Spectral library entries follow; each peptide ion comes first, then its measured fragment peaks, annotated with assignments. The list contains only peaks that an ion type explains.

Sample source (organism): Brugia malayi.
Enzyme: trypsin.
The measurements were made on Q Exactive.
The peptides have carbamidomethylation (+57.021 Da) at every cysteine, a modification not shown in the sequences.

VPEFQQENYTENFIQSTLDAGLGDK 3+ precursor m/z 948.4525
101.071: 8% "imm. Q"
102.055: 15% "imm. E"
120.080: 100% "imm. F"
129.102: 15% "y1-H2O+"
130.086: 12% "y1-NH3+"
136.075: 42% "imm. Y"
147.112: 19% "y1+"
169.133: 13% "a2+"
197.128: 11% "b2+"
226.081: 8% "EN-H2O internal"
227.102: 13% "PE internal"
231.096: 12% "TE internal"
242.149: 9% "IQ internal"
244.092: 19% "EN internal"
262.138: 13% "y2+"
319.160: 30% "y3+"
326.171: 9% "b3+"
345.138: 8% "TEN internal"
374.169: 12% "PEF internal"
432.243: 9% "y4+"
489.264: 36% "y5+"
502.226: 11% "PEFQ internal"
560.301: 28% "y6+"
601.295: 17% "b5+"
630.286: 8% "PEFQQ internal"
675.327: 21% "y7+"
729.351: 13% "b6+"
788.410: 16% "y8+"
858.394: 25% "b7+"
889.462: 16% "y9+"
972.433: 21% "b8+"
976.492: 48% "y10+"
1087.520: 26% "y11-NH3+"
1104.549: 15% "y11+"
1135.492: 19% "b9+"
1217.620: 15% "y12+"
1479.619: 10% "b12+"
Reliability: secure, 99%